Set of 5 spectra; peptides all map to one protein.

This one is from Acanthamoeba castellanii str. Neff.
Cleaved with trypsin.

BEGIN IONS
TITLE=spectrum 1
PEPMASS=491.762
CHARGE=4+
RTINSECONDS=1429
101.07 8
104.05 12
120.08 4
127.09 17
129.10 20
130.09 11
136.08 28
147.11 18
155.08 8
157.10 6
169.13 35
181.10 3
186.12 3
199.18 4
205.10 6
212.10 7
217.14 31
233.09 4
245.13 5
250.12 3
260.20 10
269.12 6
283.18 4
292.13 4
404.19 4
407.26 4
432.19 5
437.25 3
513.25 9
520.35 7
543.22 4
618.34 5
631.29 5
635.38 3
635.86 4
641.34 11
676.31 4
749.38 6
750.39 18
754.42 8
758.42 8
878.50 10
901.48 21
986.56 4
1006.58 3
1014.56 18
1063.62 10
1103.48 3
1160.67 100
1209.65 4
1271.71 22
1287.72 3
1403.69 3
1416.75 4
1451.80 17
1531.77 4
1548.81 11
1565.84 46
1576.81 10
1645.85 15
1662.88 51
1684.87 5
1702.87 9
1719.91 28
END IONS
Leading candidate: IMGPNYQPGKKDDLFIK (prob. 99%)
Fragment annotation: y10 at 1160.67, y14 at 1662.88, y13 at 1565.84, a2 at 217.14, immonium Y at 136.08, y15 at 1719.91, y11-NH3 at 1271.71, y1-H2O at 129.10, y1 at 147.11, GP-CO internal at 127.09, y12 at 1451.80, y14-NH3 at 1645.85, immonium M at 104.05, y13-NH3 at 1548.81, y1-NH3 at 130.09, y9 at 1063.62, y7 at 878.50, y2 at 260.20, b5 at 513.25, y15-NH3 at 1702.87, GP internal at 155.08, immonium Q at 101.07, y4 at 520.35, PN internal at 212.10, GPN internal at 269.12, b2 at 245.13, GPNY internal at 432.19, immonium F at 120.08, y11-H2O++ at 635.86, b6 at 676.31, PGK internal at 283.18, YQ internal at 292.13, y3 at 407.26, GK internal at 186.12, y5 at 635.38

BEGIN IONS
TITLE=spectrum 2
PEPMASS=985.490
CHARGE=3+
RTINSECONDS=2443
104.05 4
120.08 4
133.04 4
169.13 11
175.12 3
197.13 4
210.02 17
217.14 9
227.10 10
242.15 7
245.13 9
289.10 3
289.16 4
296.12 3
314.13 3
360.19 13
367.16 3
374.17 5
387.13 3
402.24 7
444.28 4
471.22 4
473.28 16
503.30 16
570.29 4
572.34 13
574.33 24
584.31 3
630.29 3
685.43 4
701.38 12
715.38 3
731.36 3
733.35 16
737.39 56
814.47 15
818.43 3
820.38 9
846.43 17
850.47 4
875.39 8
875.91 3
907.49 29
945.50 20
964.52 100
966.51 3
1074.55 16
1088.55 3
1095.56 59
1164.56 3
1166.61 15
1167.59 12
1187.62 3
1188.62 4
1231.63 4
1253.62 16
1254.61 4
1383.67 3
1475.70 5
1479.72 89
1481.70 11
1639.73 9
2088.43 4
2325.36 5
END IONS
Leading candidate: LMEPVYLVEIQC[+57.0215]PESAMGGIYATLNR (prob. 99%)
Fragment annotation: y9 at 964.52, y14 at 1479.72, y10 at 1095.56, y6 at 737.39, y8 at 907.49, y5 at 574.33, b8 at 945.50, b7 at 846.43, y12 at 1253.62, PVYL internal at 473.28, b9 at 1074.55, y4 at 503.30, b6 at 733.35, y11 at 1166.61, y6-H2O++ at 360.19, PVYLV internal at 572.34, PVYLVE internal at 701.38, PV-CO internal at 169.13, EP internal at 227.10, a2 at 217.14, y15++ at 820.38, y15 at 1639.73, b2 at 245.13, y16-H2O++ at 875.39, IQ internal at 242.15, y3 at 402.24, b12 at 1475.70, b3 at 374.17, y7 at 850.47, b5 at 570.29, y2 at 289.16, PV internal at 197.13, b4 at 471.22, immonium M at 104.05, b10 iso1 at 1188.62, immonium C(cam) at 133.04, PES internal at 314.13, b10 at 1187.62, y1 at 175.12, y16-NH3++ at 875.91, PES-H2O internal at 296.12, QC[+57.0215] internal at 289.10, C[+57.0215]PE internal at 387.13, y14-H2O++ at 731.36

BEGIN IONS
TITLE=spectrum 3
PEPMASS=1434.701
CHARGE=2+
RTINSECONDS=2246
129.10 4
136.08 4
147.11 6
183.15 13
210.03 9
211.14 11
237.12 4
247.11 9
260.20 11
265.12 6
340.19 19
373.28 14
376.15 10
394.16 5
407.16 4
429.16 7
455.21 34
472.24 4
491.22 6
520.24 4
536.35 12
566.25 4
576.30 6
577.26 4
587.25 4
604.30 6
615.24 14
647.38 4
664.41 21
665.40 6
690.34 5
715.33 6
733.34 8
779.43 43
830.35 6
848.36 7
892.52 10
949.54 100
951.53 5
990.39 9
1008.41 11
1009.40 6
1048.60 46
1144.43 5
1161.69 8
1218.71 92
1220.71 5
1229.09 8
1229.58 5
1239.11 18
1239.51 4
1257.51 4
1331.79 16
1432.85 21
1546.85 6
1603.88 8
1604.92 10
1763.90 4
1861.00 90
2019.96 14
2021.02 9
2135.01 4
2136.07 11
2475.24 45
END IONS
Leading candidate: YTEPIEDC[+57.0215]PC[+57.0215]GNTIGLVGIDQYLLK (prob. 99%)
Fragment annotation: y8 at 949.54, y11 at 1218.71, y17 at 1861.00, y9 at 1048.60, y22 at 2475.24, y6 at 779.43, PIED internal at 455.21, y5 at 664.41, y13 at 1432.85, EPI internal at 340.19, y12 at 1331.79, y3 at 373.28, PIEDC[+57.0215] internal at 615.24, PI-CO internal at 183.15, y4 at 536.35, PI internal at 211.14, b8 at 1008.41, y19 at 2136.07, y2 at 260.20, y7 at 892.52, b3-H2O at 376.15, b8-H2O at 990.39, y18 at 2021.02, b2-H2O at 247.11, b6 at 733.34, y10 at 1161.69, PC[+57.0215]GN internal at 429.16, b4 at 491.22, b5 at 604.30, a5 at 576.30, y1 at 147.11, b6-H2O at 715.33, b7-H2O at 830.35, b2 at 265.12, b3 at 394.16, DQY internal at 407.16, y1-H2O at 129.10, IDQY internal at 520.24, immonium Y at 136.08, y5-NH3 at 647.38, a2 at 237.12

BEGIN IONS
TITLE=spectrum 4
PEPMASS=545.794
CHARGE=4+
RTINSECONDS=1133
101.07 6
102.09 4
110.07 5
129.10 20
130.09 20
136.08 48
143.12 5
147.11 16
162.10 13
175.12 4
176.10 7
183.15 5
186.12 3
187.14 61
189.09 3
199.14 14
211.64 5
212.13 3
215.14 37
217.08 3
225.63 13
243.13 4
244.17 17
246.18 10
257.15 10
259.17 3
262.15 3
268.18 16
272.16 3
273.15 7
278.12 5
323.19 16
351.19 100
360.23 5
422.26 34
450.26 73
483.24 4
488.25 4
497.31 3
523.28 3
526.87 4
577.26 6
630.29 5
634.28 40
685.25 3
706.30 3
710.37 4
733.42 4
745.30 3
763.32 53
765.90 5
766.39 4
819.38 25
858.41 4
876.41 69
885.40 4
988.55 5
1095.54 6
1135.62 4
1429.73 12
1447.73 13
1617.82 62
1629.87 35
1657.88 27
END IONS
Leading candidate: RGHVISEEQRPGTPLYNVK (prob. 99%)
Fragment annotation: b3 at 351.19, b4 at 450.26, y14 at 1617.82, immonium Y at 136.08, a15 at 1629.87, a4 at 422.26, b15 at 1657.88, y1-H2O at 129.10, y1-NH3 at 130.09, a3 at 323.19, y1 at 147.11, b13 at 1447.73, b4++ at 225.63, b13-H2O at 1429.73, y2 at 246.18, b3++ at 176.10, immonium Q at 101.07, YN internal at 278.12, y9 at 988.55, y3 at 360.23, y13++ at 765.90, immonium H at 110.07, y6 at 733.42, PLYN internal at 488.25, b13+++ at 483.24, SE-CO internal at 189.09, y4 at 523.28, y4++ at 262.15, SE internal at 217.08

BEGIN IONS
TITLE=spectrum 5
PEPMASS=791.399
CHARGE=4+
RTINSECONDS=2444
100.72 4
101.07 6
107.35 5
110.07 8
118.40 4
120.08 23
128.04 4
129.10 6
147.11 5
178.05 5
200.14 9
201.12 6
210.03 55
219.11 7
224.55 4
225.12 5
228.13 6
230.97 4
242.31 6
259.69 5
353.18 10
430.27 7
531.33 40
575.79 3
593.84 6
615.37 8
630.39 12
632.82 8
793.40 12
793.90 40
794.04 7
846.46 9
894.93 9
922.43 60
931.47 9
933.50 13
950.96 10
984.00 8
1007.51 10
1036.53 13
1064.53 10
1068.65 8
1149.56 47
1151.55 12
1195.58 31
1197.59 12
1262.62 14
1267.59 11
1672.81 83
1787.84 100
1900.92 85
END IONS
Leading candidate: FADGRDFLINLIDSPGHVDFSSEVTAALR (prob. 99%)
Fragment annotation: y17 at 1787.84, y18 at 1900.92, y16 at 1672.81, b8 at 922.43, b10 at 1149.56, y5 at 531.33, y11 at 1195.58, immonium F at 120.08, y9 at 933.50, y15++ at 793.40, y6 at 630.39, y20++ at 1064.53, y19++ at 1007.51, y18++ at 950.96, y8 at 846.46, IN-CO internal at 200.14, immonium H at 110.07, y4 at 430.27, b2 at 219.11, IN internal at 228.13, VT internal at 201.12

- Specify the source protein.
  Eukaryotic translation elongation factor 2, putative (ACA1_220140, L8GT20).

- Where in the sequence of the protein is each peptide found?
  FADGRDFLINLIDSPGHVDFSSEVTAALR (90-118), IMGPNYQPGKKDDLFIK (411-427), YTEPIEDCPCGNTIGLVGIDQYLLK (439-463), LMEPVYLVEIQCPESAMGGIYATLNR (722-747), RGHVISEEQRPGTPLYNVK (749-767).

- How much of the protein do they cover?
  They account for 116 of the protein's 839 residues (14%).